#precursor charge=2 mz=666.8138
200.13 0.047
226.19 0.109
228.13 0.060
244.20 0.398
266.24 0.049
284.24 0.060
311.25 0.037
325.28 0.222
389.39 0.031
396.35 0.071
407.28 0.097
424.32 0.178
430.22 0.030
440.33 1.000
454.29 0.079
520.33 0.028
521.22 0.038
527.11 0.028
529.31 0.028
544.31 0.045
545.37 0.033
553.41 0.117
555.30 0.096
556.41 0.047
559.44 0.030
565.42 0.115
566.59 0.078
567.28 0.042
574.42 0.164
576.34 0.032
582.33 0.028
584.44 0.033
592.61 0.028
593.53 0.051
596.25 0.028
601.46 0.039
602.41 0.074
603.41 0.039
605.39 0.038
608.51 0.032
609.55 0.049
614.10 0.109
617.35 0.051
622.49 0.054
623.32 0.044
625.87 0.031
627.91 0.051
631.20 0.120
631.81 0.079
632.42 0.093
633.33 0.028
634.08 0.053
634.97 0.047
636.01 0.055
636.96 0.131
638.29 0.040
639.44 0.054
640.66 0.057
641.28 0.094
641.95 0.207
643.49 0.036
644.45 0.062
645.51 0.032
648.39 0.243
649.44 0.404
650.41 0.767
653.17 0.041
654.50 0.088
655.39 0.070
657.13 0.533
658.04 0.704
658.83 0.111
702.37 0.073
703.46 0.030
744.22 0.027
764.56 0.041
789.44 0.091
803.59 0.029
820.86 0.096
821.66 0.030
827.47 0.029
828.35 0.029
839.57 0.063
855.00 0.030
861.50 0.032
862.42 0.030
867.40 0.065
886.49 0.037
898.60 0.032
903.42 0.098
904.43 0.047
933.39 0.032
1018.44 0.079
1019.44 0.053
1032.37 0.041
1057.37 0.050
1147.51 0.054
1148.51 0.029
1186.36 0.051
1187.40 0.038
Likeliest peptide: ANEDNSFTAVHK (prob. 0.99)
PTMs: none
Molecular formula: C56H85N17O21
Matched intensity: 24%
Stretches of unproven order: A1-N2, A9-V10
Peak labels: 284.24 (y(2) +HK), 454.29 (y(4) +AV), 555.30 (y(5) +T), 702.37 (y(6) +F), 789.44 (y(7) +S), 903.42 (y(8) +N), 1018.44 (y(9) +D), 1147.51 (y(10) +E), 574.42 (y(10)++), 430.22 (b(4)), 544.31 (b(5) +N), 631.20 (b(6) +S), 1186.36 (b(11)), 565.42 (y(10)-H2O++), 527.11 (b(5)-NH3), 614.10 (b(6)-NH3), 933.39 (b(9)-NH3), 1032.37 (b(10)-NH3), 658.04 (precursor-H2O++), 556.41 (y(5) isotope), 703.46 (y(6) isotope), 904.43 (y(8) isotope), 1019.44 (y(9) isotope), 1148.51 (y(10) isotope), 1187.40 (b(11) isotope)

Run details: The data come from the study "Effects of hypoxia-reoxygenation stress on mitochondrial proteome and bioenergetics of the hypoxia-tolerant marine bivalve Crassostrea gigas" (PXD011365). The sample analysed here came from Magallana gigas. Sample conditions: material: gill mitochondria; extract: phosphoprotein-enriched mitochondrial proteins. Proteins were proteolysed with trypsin. Fragment masses are of low resolution, good to about 0.5 m/z.